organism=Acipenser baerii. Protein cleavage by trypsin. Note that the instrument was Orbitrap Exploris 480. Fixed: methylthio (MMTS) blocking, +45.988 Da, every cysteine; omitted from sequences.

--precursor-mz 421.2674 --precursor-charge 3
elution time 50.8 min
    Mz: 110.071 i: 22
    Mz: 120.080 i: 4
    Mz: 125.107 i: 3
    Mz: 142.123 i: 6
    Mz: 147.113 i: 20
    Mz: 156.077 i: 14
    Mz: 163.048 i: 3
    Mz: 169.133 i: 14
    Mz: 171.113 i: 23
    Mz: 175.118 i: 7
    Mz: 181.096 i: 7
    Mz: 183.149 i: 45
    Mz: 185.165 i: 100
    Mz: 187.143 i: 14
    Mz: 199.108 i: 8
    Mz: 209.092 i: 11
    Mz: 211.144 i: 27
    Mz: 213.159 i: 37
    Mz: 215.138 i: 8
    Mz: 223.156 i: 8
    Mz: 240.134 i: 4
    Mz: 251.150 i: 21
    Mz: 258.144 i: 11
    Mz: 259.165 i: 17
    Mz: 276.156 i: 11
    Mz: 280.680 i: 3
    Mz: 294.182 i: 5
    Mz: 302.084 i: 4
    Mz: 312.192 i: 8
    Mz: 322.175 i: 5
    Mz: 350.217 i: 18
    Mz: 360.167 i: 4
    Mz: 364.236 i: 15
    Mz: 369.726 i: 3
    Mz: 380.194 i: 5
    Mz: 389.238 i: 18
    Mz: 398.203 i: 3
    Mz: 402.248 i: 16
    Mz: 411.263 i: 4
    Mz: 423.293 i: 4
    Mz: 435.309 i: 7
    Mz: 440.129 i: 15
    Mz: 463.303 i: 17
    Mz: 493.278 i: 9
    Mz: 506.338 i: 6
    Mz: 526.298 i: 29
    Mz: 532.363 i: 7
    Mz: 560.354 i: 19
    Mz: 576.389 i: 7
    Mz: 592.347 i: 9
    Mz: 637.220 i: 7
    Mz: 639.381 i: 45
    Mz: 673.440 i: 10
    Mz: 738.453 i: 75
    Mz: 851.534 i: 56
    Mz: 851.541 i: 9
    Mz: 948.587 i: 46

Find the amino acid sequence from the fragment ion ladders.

From precursor m/z 421.2674 and charge 3+, the neutral mass comes to 1260.780 Da.

y ions: C-terminus first, starting mass water plus a proton (19.018):
y1 147.113: +128.095 = K
y2 276.156: +129.043 = E
y3 389.238: +113.082 = L/I
y4 526.298: +137.060 = H
y5 639.381: +113.083 = L/I
y6 738.453: +99.072 = V
y7 851.534: +113.081 = L/I
y8 948.587: +97.053 = P
Step from the last y ion to MH+: 313.20 = a stretch that the mass alone does not identify

b ladder, starting at 1.007 for a proton, read from the N-terminus:
b2 213.159: +212.152 = a gap, perhaps L/I + V
b4 411.263: +198.104 = a gap, perhaps P + T

Joining the ladders at b 213.159 and y 948.587: 101.05 = T

From these steps alone: <gap 212.152>TPLVLHLEK. L = Leu or Ile.

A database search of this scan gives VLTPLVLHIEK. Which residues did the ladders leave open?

212.152 = VL (calculated 212.152)
Calculated mass 1260.781 Da; observed 1260.780 Da.

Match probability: 0.99
Peaks accounted for: 147.11 y1, 276.16 y2, 389.24 y3, 526.30 y4, 639.38 y5, 738.45 y6, 369.73 y6^2, 851.53 y7, 948.59 y8, 213.16 b2, 411.26 b4, 258.14 y2-H2O, 506.34 b5-H2O, 185.17 a2, 171.11 internal-TP-CO, 181.10 internal-TP-H2O, 183.15 internal-PL-CO, 187.14 internal-LT-CO, 199.11 internal-TP, 211.14 internal-PL, 215.14 internal-LT, 223.16 internal-LH-CO, 251.15 internal-LH, 294.18 internal-LTP-H2O, 312.19 internal-LTP, 350.22 internal-VLH, 364.24 internal-LHI, 380.19 internal-HIE, 423.29 internal-PLVL, 463.30 internal-LVLH, 493.28 internal-LHIE, 560.35 internal-PLVLH, 673.44 internal-PLVLHI, 110.07 H immonium